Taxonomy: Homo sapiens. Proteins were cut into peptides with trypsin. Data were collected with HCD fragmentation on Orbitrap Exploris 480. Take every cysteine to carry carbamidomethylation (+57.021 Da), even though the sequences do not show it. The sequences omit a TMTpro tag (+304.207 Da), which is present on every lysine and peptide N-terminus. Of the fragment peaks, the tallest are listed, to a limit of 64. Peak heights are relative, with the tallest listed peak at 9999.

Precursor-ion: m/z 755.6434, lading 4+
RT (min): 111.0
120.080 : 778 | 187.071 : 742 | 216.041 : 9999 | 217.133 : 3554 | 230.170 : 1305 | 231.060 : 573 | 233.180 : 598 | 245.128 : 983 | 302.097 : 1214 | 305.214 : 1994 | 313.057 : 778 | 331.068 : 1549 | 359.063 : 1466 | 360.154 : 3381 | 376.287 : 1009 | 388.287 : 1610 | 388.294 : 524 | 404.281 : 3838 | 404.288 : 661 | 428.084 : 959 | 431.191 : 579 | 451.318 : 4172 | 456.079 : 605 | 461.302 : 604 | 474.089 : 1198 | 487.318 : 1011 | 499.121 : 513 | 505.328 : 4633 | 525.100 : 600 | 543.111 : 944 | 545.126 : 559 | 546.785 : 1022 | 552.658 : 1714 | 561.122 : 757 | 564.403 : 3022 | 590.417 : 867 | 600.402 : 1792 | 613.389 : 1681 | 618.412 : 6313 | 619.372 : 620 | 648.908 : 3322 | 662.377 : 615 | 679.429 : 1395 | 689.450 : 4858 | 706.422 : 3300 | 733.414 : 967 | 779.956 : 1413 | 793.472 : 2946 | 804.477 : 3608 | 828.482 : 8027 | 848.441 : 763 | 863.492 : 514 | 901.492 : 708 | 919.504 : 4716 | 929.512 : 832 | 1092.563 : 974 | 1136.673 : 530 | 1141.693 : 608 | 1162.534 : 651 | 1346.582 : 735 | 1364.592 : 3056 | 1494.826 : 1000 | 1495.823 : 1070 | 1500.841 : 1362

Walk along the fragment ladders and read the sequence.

Precursor m/z 755.6434 at 4+ works out to 3018.544 Da neutral mass.

y series (read from the C-terminus; start 19.018, water plus a proton):
y1 451.318: +432.300 = K(+304.21)
y2 564.403: +113.085 = L/I
y3 679.429: +115.026 = D
y4 793.472: +114.043 = N
Whole peptide (MH+) minus the last y ion: 2226.08 = an unresolved gap

b series from the N-terminal end, starting value H+ (1.007):
b1 404.281: +403.274 = V with the terminal +304.21
b2 505.328: +101.047 = T
b3 618.412: +113.084 = L/I
b4 689.450: +71.038 = A
b5 804.477: +115.027 = D
b6 919.504: +115.027 = D
b7 1162.534: +243.030 = Y(+79.97)
b9 1364.592: +202.058 = a mass that would fit A + M, or D + S

From b 1364.592, y 793.472 and the neutral mass: 862.50 = an unresolved gap

Result: VTLADDY(ph)[gap 202.058][gap 862.50]NDLK, incomplete where a mass is shown. Leu and Ile weigh the same, so both are written L.

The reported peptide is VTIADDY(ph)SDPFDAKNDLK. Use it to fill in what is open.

SD accounts for the 202.058 gap (calc. 202.059).
PFDAK(tmtpro) accounts for the 862.50 gap (calc. 862.487).
Calculated mass 3018.541 Da; observed 3018.544 Da.

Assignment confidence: near certain, 99%
Annotated peaks: 451.318 = y1 | 564.403 = y2 | 679.429 = y3 | 793.472 = y4 | 613.389 = y5++ | 648.908 = y6++ | 706.422 = y7++ | 779.956 = y8++ | 828.482 = y9++ | 552.658 = y9+++ | 929.512 = y11++ | 404.281 = b1 | 505.328 = b2 | 618.412 = b3 | 689.450 = b4 | 804.477 = b5 | 919.504 = b6 | 1162.534 = b7 | 1364.592 = b9 | 487.318 = b2-H2O | 600.402 = b3-H2O | 901.492 = b6-H2O | 1346.582 = b9-H2O | 376.287 = a1 | 590.417 = a3 | 187.071 = AD internal | 217.133 = PF-CO internal | 231.060 = DD internal | 245.128 = PF internal | 302.097 = ADD internal | 313.057 = Y(ph)S-H2O internal | 331.068 = Y(ph)S internal | 359.063 = DY(ph) internal | 360.154 = DPF internal | 431.191 = PFDA internal | 474.089 = DDY(ph) internal | 545.126 = ADDY(ph) internal | 561.122 = DDY(ph)S internal | 619.372 = DAK internal | 662.377 = KND internal | 733.414 = DAKN internal | 863.492 = PFDAK internal | 120.080 = imm(F) | 216.041 = imm(Y(ph)) | 305.214 = tag ion